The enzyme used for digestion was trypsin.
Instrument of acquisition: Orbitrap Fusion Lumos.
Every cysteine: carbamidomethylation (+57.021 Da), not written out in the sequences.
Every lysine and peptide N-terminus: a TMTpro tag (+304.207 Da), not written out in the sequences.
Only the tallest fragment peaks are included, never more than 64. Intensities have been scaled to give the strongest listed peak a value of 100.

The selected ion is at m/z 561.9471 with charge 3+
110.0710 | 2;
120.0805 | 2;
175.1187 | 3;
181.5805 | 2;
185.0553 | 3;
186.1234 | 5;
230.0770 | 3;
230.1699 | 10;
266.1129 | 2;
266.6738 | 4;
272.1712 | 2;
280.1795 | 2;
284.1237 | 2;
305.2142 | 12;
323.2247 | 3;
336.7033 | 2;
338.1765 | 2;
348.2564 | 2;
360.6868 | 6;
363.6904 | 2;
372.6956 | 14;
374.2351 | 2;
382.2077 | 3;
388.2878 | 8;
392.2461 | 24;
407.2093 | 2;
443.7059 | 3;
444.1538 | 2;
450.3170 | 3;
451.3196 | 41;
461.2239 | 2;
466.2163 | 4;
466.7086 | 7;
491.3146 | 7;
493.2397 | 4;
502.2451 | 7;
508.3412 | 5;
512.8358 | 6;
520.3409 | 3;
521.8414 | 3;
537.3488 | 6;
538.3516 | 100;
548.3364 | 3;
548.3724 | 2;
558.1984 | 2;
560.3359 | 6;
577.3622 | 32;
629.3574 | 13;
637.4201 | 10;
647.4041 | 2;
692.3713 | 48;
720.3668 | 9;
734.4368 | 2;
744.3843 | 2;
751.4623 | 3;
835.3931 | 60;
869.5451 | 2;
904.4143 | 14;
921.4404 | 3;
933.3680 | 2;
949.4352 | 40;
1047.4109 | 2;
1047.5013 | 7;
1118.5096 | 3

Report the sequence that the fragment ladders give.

With a charge of 3+, the precursor at m/z 561.9471 amounts to 1682.819 Da as a neutral molecule.

y series, C-terminal residue first, counted from water plus a proton (19.018):
y1 451.3196: +432.3018 = K(+304.21)
y2 538.3516: +87.0320 = S
y3 637.4201: +99.0685 = V
y4 751.4623: +114.0422 = N
Gap from the last y ion to MH+: 932.36 = a gap, left open

b ions: N-terminus first, starting mass one proton (1.007):
b1 392.2461: +391.2388 = S with the terminal +304.21
b2 491.3146: +99.0685 = V
b 933.3680: +442.0534 = a gap, left open
b 1047.4109: +114.0429 = N
Remaining mass between the last b ion and MH+ - H2O: 618.41 = a gap, left open

These singly charged ions give only part of the sequence: SV[442.0534 Da]NVSK.

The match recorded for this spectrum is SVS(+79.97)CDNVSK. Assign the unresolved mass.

S(+79.97)C(+57.02)D weighs 442.056, for the gap of 442.0534.
The whole peptide comes to 1682.820 Da, against 1682.819 measured.

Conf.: 0.99
Peaks accounted for:
ion	m/z
y2	538.3516
b5-H3PO4	835.3931
y1	451.3196
b6-H3PO4	949.4352
b1	392.2461
tag ion	305.2142
y3	637.4201
b4-H3PO4	720.3668
b2	491.3146
b3-H3PO4	560.3359
internal-DN	230.0770
y2-H2O	520.3409
y4	751.4623
b6	1047.4109
b5	933.3680
y4-NH3	734.4368